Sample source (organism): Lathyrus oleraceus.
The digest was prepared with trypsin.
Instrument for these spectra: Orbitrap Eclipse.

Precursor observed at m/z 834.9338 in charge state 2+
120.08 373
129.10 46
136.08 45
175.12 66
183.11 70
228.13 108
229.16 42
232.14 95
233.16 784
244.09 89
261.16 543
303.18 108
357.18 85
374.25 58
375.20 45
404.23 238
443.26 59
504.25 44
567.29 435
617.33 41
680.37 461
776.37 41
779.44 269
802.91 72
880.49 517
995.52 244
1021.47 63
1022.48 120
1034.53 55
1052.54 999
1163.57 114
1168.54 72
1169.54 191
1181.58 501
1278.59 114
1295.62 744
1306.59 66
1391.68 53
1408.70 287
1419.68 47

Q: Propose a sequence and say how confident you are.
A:
1. LFLNEGDTVIYTAGR - 99%

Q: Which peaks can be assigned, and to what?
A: 120.08 (immonium F) | 136.08 (immonium Y) | 175.12 (y1) | 228.13 (int LN) | 232.14 (y2) | 233.16 (a2) | 244.09 (int NE) | 261.16 (b2) | 303.18 (y3) | 357.18 (int LNE) | 374.25 (b3) | 375.20 (int FLN) | 404.23 (y4) | 504.25 (int FLNE) | 567.29 (y5) | 617.33 (b5) | 680.37 (y6) | 779.44 (y7) | 880.49 (y8) | 995.52 (y9) | 1034.53 (y10-H2O) | 1052.54 (y10) | 1163.57 (y11-H2O) | 1181.58 (y11) | 1278.59 (y12-NH3) | 1295.62 (y12) | 1391.68 (y13-NH3) | 1408.70 (y13)